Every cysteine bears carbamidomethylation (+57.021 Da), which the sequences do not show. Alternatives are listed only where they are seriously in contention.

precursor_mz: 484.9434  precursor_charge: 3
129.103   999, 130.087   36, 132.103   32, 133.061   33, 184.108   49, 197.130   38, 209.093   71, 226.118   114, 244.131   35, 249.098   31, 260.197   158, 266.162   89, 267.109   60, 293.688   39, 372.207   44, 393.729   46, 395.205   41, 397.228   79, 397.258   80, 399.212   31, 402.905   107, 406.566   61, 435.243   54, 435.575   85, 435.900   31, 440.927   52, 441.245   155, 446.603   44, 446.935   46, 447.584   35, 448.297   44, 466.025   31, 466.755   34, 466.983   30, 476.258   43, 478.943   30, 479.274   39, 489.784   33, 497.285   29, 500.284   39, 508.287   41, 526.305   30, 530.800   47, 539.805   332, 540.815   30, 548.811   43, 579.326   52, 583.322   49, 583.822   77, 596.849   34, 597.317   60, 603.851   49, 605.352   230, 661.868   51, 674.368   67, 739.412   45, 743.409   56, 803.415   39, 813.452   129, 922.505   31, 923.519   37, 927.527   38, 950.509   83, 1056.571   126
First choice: DKTRLEALEHKL
Confidence: 98%
Lower-ranked matches: none found
Precursor mass error: -0.9 ppm | Share of listed intensity explained: 28% | Backbone bonds with an ion: 7 of 11 | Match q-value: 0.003 | From protein: Enhancer of mRNA-decapping protein 4 isoform X1 (LOC113501101, A0A7E5WB31) | Residues: 924-935 | Protein's organism: Trichoplusia ni
Peak labels: 132.103 = y1, 226.118 = b2-H2O, 244.131 = b2, 260.197 = y2, 372.207 = b6 2+, 395.205 = int. EHK, 397.258 = y3, 399.212 = b7-NH3 2+, 446.603 = y11 3+, 446.935 = y11 3+ 13C, 478.943 = precursor-H2O 3+, 479.274 = precursor-NH3 3+, 500.284 = int. TRLE, 508.287 = y4-H2O, 526.305 = y4, 596.849 = y10-NH3 2+, 597.317 = b10 2+, 605.352 = y10 2+, 743.409 = b6, 927.527 = b8, 1056.571 = b9

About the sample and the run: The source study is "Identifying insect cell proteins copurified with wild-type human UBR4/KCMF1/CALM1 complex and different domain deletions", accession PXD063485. Species of origin: Trichoplusia ni. Experimental condition: strain: High Five cells; material: purified recombinant human UBR4/KCMF1/CALM1 complex with copurified insect proteins; extract: HisTrap affinity and size-exclusion purification. The peptides result from digestion with Asp-N. Run on Orbitrap Exploris 480, fragmented with HCD.